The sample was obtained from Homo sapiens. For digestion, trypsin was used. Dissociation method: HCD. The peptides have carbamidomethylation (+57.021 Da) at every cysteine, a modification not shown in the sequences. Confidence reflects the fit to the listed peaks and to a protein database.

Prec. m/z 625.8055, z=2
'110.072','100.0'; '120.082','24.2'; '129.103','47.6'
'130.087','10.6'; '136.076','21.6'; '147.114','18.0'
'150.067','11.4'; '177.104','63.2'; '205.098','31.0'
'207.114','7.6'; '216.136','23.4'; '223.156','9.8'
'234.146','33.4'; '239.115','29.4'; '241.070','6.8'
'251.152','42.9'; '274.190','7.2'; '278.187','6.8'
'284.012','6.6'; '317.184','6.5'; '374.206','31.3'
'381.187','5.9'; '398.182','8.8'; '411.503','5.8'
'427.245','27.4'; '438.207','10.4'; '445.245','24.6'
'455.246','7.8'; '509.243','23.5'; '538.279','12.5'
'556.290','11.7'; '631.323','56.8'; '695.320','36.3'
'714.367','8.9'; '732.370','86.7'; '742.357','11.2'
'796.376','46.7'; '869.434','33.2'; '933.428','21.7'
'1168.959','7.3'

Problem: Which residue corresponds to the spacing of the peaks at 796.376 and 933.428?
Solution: The spacing of 137.052 matches histidine (H), whose residue mass is 137.059.

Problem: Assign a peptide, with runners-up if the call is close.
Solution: GFLHTWAGM[Oxidation]SK
P(correct): 0.99
Also possible: nothing close

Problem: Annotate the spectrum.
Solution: y1 147.114 | y2 234.146 | y3 381.187 | y4 438.207 | y5 509.243 | y6 695.320 | y7 796.376 | y8 933.428 | b2 205.098 | b4 455.246 | b5 556.290 | b6 742.357 | y1-H2O 129.103 | y1-NH3 130.087 | y2-H2O 216.136 | y3-CH4SO 317.184 | y4-CH4SO 374.206 | y5-CH4SO 445.245 | y6-CH4SO 631.323 | y7-CH4SO 732.370 | y8-CH4SO 869.434 | b5-H2O 538.279 | a2 177.104 | a4 427.245 | int. LH-CO 223.156 | int. HT 239.115 | int. LH 251.152 | imm. H 110.072 | imm. F 120.082

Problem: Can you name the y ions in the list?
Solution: y1, y2, y3, y4, y5, y6, y7 and y8.

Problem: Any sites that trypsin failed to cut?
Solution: No missed cleavages.

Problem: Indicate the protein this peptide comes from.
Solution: WD repeat-containing protein 76 (WDR76, Q9H967), residues 268 to 278.